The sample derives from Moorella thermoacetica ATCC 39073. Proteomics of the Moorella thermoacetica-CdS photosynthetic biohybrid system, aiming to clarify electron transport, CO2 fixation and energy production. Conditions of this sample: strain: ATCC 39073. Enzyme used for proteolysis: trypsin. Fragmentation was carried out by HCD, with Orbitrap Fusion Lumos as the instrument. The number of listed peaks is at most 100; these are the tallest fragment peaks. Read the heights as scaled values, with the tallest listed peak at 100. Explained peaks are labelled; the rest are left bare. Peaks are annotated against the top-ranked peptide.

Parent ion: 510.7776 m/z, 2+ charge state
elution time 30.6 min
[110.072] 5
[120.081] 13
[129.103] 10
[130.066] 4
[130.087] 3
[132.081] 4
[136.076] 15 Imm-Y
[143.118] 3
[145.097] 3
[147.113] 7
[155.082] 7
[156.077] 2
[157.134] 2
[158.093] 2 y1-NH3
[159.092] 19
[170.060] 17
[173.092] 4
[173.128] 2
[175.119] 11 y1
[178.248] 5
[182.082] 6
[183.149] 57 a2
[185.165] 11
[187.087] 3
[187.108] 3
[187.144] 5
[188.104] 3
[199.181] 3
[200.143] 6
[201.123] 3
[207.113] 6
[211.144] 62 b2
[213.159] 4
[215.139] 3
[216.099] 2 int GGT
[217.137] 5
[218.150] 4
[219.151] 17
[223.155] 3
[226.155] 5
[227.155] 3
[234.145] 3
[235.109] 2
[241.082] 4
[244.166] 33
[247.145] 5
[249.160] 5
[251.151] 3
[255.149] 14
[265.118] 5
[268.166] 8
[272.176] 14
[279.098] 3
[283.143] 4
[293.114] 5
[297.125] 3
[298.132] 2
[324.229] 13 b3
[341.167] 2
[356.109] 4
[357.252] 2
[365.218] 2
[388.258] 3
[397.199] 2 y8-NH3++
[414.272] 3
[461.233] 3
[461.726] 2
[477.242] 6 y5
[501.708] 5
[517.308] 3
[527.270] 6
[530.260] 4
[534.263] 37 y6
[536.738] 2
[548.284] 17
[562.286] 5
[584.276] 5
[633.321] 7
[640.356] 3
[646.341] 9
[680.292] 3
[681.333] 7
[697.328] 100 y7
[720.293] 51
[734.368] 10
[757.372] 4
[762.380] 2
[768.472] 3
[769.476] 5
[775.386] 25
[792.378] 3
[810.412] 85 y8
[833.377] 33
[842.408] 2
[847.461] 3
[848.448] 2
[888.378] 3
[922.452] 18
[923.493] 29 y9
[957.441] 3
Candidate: PLIYGGTGSR
Confidence: confident, 99%
Elemental formula: C45H73N13O14
Theoretical neutral mass: 1019.5400 Da
Precursor mass error: +0.6 ppm
Explained intensity: 42%
Bond coverage: 6 of 9
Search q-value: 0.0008
Observed mass: 1019.541 Da